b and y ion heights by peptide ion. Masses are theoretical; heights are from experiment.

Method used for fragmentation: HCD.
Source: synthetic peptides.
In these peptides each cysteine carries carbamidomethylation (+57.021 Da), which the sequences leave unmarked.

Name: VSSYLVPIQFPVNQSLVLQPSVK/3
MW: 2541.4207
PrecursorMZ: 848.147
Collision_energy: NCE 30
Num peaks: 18
147.113 14 y1
187.108 10 b2
430.266 100 y4
550.287 80 b5
558.325 20 y5
649.356 47 b6
671.409 45 y6
704.912 34 y13^2
770.477 41 y7
778.446 25 y14^2
842.475 12 y15^2
883.561 32 y8
947.543 51 y17^2
970.593 32 y9
997.078 15 y18^2
1212.695 27 y11
1408.816 56 y13
1555.884 12 y14

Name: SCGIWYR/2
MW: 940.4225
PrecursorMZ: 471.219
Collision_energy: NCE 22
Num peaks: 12
175.119 3 y1
248.070 37 b2
305.091 15 b3
338.182 7 y2
418.175 7 b4
427.703 15 y6^2
524.262 36 y3
604.255 1 b5
637.346 9 y4
694.367 100 y5
767.318 1 b6
854.398 2 y6

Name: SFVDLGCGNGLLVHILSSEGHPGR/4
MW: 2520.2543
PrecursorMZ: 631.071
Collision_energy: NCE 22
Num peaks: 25
235.108 32 b2
262.140 1 y5^2
329.193 2 y3
334.176 14 b3
397.207 1 y11^3
449.203 12 b4
467.925 3 y13^3
562.287 18 b5
581.648 11 y17^3
595.307 3 y11^2
619.309 4 b6
634.992 20 y18^3
644.841 3 y12^2
653.999 100 y19^3
691.693 23 y20^3
701.383 4 y13^2
730.036 50 y21^3
763.059 48 y22^3
764.048 8 b22^3
779.339 2 b7
786.436 4 y15^2
843.458 3 y16^2
871.968 11 y17^2
951.984 3 y18^2
980.495 6 y19^2

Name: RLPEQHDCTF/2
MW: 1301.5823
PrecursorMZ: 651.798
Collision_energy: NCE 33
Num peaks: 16
166.086 6 y1
267.134 13 y2
270.192 19 b2
381.206 16 b6^2
427.165 8 y3
438.720 100 b7^2
496.288 31 b4
518.735 62 b8^2
569.259 17 b9^2
624.346 48 b5
679.250 11 y5
761.405 31 b6
807.309 2 y6
876.432 37 b7
1033.404 9 y8
1036.463 4 b8